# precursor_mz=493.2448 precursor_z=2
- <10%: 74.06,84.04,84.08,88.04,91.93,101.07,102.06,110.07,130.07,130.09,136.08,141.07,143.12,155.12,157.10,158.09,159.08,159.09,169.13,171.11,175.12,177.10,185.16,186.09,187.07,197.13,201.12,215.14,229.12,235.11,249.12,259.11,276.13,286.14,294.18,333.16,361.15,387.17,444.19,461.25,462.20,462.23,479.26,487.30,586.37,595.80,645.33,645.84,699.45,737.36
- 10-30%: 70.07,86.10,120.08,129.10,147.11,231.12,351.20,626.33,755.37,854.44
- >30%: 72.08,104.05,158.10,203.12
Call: MVEFQGFK
How sure: confident, 99%
Modified residues: none | Formula: C46H68N10O12S | Theoretical neutral mass: 984.4739 Da | Error: +1.2 ppm | Explained intensity: 68% | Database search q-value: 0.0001 | From protein: Coenzyme F420 hydrogenase subunit alpha (frhA, P19496) | Position in protein: 265-272 | Precursor neutral mass: 984.475 Da | Order not fixed by the main ion series: none
Explained peaks: 72.08 (V immonium) | 84.04 (E-H2O immonium) | 84.08 (K-NH3 immonium) | 101.07 (Q immonium) | 102.06 (E immonium) | 104.05 (M immonium) | 120.08 (F immonium) | 129.10 (y1-H2O) | 130.09 (y1-NH3) | 147.11 (y1) | 158.09 (int. QG-CO) | 186.09 (int. QG) | 201.12 (int. VE-CO) | 203.12 (a2) | 229.12 (int. VE) | 231.12 (b2) | 276.13 (int. FQ) | 294.18 (y2) | 333.16 (int. FQG) | 351.20 (y3) | 461.25 (y4-H2O) | 462.20 (int. EFQG) | 462.23 (y4-NH3) | 479.26 (y4) | 626.33 (y5) | 737.36 (y6-H2O) | 755.37 (y6) | 854.44 (y7)

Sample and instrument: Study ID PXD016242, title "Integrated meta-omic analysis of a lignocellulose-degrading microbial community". Experimental condition: organism: SEM1b microbial consortium (Ruminiclostridium thermocellum, Coprothermobacter proteolyticus, Methanothermobacter thermautotrophicus and others); material: cells from culture; medium: spruce cellulose medium; time: 13 h. Digestion was done with trypsin. How were the spectra acquired? On Q Exactive, using HCD.